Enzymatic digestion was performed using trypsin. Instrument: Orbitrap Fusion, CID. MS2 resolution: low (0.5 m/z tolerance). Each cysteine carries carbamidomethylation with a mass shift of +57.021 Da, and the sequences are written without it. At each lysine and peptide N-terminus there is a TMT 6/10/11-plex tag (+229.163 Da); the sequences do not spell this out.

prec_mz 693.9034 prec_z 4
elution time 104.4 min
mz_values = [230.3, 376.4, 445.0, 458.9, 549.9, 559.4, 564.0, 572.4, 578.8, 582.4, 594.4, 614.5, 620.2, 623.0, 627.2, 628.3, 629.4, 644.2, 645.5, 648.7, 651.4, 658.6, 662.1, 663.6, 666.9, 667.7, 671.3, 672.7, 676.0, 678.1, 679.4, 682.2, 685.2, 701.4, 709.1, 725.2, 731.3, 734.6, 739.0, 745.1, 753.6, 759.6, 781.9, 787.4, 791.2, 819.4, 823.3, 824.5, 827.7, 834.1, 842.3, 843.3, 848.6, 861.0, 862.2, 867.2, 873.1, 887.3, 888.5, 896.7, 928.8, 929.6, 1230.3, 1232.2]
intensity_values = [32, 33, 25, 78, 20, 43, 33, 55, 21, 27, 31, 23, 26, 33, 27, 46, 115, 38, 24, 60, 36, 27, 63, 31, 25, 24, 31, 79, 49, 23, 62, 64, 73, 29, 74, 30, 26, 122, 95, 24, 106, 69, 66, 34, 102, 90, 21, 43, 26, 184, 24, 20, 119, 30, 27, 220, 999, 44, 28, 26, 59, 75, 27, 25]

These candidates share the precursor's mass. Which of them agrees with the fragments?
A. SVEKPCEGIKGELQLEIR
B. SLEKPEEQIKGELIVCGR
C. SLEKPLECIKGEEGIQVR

C, sequence SLEKPLECIKGEEGIQVR. Ion types: b and y; matched: 5 for A, 7 for B and 22 for C.

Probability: 0.99
Peak identities: y5 (572.4), y6 (701.4), y9^2 (623.0), y10^2 (679.4), y11^2 (759.6), y15^3 (739.0), y17^3 (819.4), b3 (559.4), b10^3 (629.4), b13^3 (734.6), b14^3 (753.6), b15^3 (791.2), b16^3 (834.1), b17^3 (867.2)